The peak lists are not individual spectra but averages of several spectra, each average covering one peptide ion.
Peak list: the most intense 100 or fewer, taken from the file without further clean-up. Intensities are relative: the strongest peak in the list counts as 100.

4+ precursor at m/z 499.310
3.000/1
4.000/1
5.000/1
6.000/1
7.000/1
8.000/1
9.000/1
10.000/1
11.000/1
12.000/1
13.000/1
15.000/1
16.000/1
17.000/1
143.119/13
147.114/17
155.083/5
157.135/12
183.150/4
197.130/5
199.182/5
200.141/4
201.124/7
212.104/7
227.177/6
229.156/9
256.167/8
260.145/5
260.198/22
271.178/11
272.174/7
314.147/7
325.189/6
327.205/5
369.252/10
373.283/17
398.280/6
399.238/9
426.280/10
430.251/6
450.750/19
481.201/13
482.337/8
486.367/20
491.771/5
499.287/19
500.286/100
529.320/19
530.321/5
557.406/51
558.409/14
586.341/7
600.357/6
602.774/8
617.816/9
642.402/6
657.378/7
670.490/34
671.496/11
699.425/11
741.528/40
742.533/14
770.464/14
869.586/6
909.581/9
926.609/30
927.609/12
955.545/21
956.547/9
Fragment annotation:
y1: 147.114
internal LL-CO: 199.182
internal LL: 227.177
internal ALA: 256.167
b2: 260.145
y2: 260.198
internal ALAL: 369.252
y3: 373.283
internal KVAV: 398.280
b4: 430.251
y4: 486.367
b5: 529.320
b5+i: 530.321
y5: 557.406
y5+i: 558.409
b6: 642.402
y6: 670.490
y6+i: 671.496
b7: 699.425
y7: 741.528
y7+i: 742.533
b8: 770.464
y8: 869.586
y9-NH3: 909.581
y9: 926.609
y9+i: 927.609
b11: 955.545
b11+i: 956.547
Proposed peptide: MKVAVLGAAGGIGQALALLLK, probability 0.99
Chemical formula: C91H164N24O23S
Theoretical neutral mass: 1993.2122 Da
Matched intensity: 57%
Bonds covered: 16 of 20
Residues the ladder does not order: M1-K2, V3-A4, A9-G11

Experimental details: Source organism: Escherichia coli. Fragmentation: HCD.